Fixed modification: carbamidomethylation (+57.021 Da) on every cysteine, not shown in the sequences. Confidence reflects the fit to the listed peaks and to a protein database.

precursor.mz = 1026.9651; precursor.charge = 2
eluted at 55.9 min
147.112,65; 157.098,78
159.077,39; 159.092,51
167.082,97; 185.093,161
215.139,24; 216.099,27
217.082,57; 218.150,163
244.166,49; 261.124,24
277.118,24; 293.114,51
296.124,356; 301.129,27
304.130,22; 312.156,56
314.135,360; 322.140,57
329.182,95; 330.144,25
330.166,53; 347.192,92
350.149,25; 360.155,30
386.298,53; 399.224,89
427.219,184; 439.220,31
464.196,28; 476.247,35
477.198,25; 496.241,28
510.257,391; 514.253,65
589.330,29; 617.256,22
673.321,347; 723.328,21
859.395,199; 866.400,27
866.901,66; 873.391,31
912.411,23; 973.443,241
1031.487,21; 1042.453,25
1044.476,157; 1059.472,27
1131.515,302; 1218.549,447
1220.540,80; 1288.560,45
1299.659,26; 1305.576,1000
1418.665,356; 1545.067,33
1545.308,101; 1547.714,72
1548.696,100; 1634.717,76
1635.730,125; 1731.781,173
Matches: {"SAYPSELSSSANWYYEAK": "almost certain, 99%"}
Chemical formula: C93H129N21O32
Calculated monoisotopic mass: 2051.9113 Da
Share of listed intensity explained: 86%
Protein: Lipoprotein (FUT82_04450, A0A0B7GXS0)
Measured neutral mass: 2051.916 Da
Annotated peaks:
147.112,65 y1; 157.098,78 internal-PS-CO
159.077,39 b2; 159.092,51 W immonium
167.082,97 internal-PS-H2O; 185.093,161 internal-PS
215.139,24 ?; 216.099,27 ?
217.082,57 internal-SE; 218.150,163 y2
244.166,49 ?; 261.124,24 internal-YP
277.118,24 ?; 293.114,51 internal-YE
296.124,356 internal-PSE-H2O; 301.129,27 internal-NW
304.130,22 b3-H2O; 312.156,56 ?
314.135,360 internal-PSE; 322.140,57 b3
329.182,95 y3-H2O; 330.144,25 ?
330.166,53 y3-NH3; 347.192,92 y3
350.149,25 internal-WY; 360.155,30 internal-SSAN
386.298,53 ?; 399.224,89 ?
427.219,184 internal-PSEL; 439.220,31 ?
464.196,28 internal-NWY; 476.247,35 ?
477.198,25 internal-YPSE; 496.241,28 ?
510.257,391 y4; 514.253,65 internal-PSELS
589.330,29 ?; 617.256,22 b6-H2O
673.321,347 y5; 723.328,21 ?
859.395,199 y6; 866.400,27 y15^2
866.901,66 ?; 873.391,31 ?
912.411,23 ?; 973.443,241 y7
1031.487,21 ?; 1042.453,25 ?
1044.476,157 y8; 1059.472,27 ?
1131.515,302 y9; 1218.549,447 y10
1220.540,80 ?; 1288.560,45 y11-NH3
1299.659,26 ?; 1305.576,1000 y11
1418.665,356 y12; 1545.067,33 ?
1545.308,101 ?; 1547.714,72 y13
1548.696,100 ?; 1634.717,76 y14
1635.730,125 y14 13C; 1731.781,173 y15

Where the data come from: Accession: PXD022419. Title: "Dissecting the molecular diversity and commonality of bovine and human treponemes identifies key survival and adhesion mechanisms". Recorded for this sample: organism: Treponema phagedenis; material: cell pellet. Proteins were cut into peptides with trypsin. The mass spectrometer was Q Exactive.